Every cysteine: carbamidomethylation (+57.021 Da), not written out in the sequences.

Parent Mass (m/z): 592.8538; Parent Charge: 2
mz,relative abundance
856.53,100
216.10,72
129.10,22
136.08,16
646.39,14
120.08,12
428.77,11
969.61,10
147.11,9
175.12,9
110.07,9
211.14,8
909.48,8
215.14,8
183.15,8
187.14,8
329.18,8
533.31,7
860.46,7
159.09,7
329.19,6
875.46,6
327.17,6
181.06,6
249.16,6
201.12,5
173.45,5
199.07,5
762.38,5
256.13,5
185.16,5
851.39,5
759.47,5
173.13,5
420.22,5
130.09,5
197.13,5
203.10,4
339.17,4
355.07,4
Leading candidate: SQIPIIISSAR, 0.99
Mods: none | Monoisotopic mass: 1183.6925 Da | Matched intensity: 60% | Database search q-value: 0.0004 | Precursor neutral mass: 1183.693 Da | Residues the ladder does not order: S1-Q2, S8-A10
What each peak is: 173.13 (int. IS-28), 175.12 (y1), 183.15 (int. IP-28), 199.07 (b2-17), 201.12 (int. IS), 211.14 (int. IP), 216.10 (b2), 329.18 (b3), 420.22 (y4), 428.77 (y8^2), 533.31 (y5), 646.39 (y6), 759.47 (y7), 856.53 (y8), 969.61 (y9)

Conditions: Species listed for the study: Sulfurospirillum multivorans and Sulfurospirillum cavolei NBRC 109482. Protease: trypsin. For these measurements the instrument was Orbitrap Fusion and fragmentation was done by HCD.